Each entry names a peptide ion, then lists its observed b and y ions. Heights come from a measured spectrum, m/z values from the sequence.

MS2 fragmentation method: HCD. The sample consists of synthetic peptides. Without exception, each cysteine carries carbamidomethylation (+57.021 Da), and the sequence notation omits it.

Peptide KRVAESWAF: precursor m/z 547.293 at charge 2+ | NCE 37
166.09 999 y1
237.12 342 y2
285.20 62 b2
292.68 12 b5(2+)
336.20 31 b6(2+)
384.27 23 b3
429.24 119 b7(2+)
455.31 93 b4
464.75 33 b8(2+)
584.35 342 b5
671.38 330 b6
857.46 329 b7
928.50 204 b8
965.48 12 y8

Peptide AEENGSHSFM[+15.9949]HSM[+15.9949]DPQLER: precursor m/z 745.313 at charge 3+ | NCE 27
175.12 99 y1
201.09 341 b2
330.13 84 b3
417.25 18 y3
444.17 54 b4
496.23 27 y8(2+)
564.76 123 y9(2+)
588.23 20 b6
622.24 105 b11(2+)
638.28 52 y10(2+)
642.36 999 y5
665.76 93 b12(2+)
711.81 66 y11(2+)
725.28 171 b7
755.33 228 y12(2+)
757.38 111 y6
796.79 573 b14(2+)
823.86 229 y13(2+)
867.37 118 y14(2+)
895.88 279 y15(2+)
904.42 120 y7
909.35 21 b16(2+)
952.90 259 y16(2+)
959.39 18 b9
965.89 24 b17(2+)
991.45 190 y8
1017.43 342 y17(2+)
1030.41 46 b18(2+)
1106.42 102 b10
1128.51 42 y9

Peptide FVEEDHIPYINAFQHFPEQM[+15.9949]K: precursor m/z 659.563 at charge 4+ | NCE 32
147.11 207 y1
247.14 665 b2
276.13 94 y4(2+)
294.15 231 y2
324.65 26 y5(2+)
376.19 72 b3
379.16 259 b6(2+)
422.21 132 y3
435.70 48 b7(2+)
466.72 118 y7(2+)
505.23 21 b4
551.25 39 y4
589.28 234 y14(3+)
604.28 113 y9(2+)
620.26 77 b5
639.80 93 y10(2+)
648.30 999 y5
672.66 28 y16(3+)
696.82 302 y11(2+)
711.01 25 y17(3+)
753.36 432 y12(2+)
754.02 32 y18(3+)
757.32 581 b6
795.37 326 y6
797.04 253 y19(3+)
830.06 76 y20(3+)
830.38 225 b20(3+)
834.90 142 y13(2+)
870.40 244 b7
883.42 895 y14(2+)
932.43 236 y7
939.96 91 y15(2+)
1060.49 67 y8
1130.52 84 b9
1130.53 84 y18(2+)
1207.56 64 y9
1243.60 20 b10
1278.59 36 y10
1392.64 61 y11

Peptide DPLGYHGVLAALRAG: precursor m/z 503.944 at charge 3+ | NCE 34
147.08 9 y2
213.09 363 b2
244.15 17 y5(2+)
279.67 15 y6(2+)
303.18 81 y3
326.17 106 b3
336.21 16 y7(2+)
342.16 45 b6(2+)
370.67 108 b7(2+)
383.19 42 b4
416.26 263 y4
420.21 32 b8(2+)
476.75 20 b9(2+)
482.79 680 y10(2+)
487.30 631 y5
512.27 6 b10(2+)
546.26 22 b5
558.34 999 y6
564.32 62 y11(2+)
592.83 402 y12(2+)
649.37 437 y13(2+)
671.42 773 y7
683.31 18 b6
697.90 38 y14(2+)
740.34 87 b7
770.49 167 y8
827.51 679 y9
839.40 93 b8
952.49 22 b9
964.57 71 y10
1023.53 7 b10
1184.65 5 y12

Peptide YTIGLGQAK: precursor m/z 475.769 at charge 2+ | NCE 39
147.11 124 y1
218.15 340 y2
265.12 252 b2
346.21 87 y3
403.23 558 y4
435.22 8 b4
516.31 198 y5
573.34 999 y6
686.42 428 y7
787.47 128 y8

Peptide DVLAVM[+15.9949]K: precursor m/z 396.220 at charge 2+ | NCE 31
147.11 175 y1
215.10 535 b2
289.17 38 y5(2+)
294.15 650 y2
328.19 53 b3
393.22 413 y3
399.22 18 b4
464.25 578 y4
577.34 999 y5
676.41 35 y6

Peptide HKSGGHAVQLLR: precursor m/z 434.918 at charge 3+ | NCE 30
175.12 449 y1
266.16 126 b2
288.20 111 y2
302.65 786 b6(2+)
338.17 999 b7(2+)
387.70 161 b8(2+)
401.29 245 y3
418.76 189 y7(2+)
447.27 65 y8(2+)
451.73 164 b9(2+)
467.24 157 b5
475.78 90 y9(2+)
508.28 71 b10(2+)
519.30 676 y10(2+)
529.35 841 y4
583.34 473 y11(2+)
604.30 75 b6
628.41 898 y5
675.33 27 b7
699.45 911 y6
836.51 23 y7
1037.59 90 y10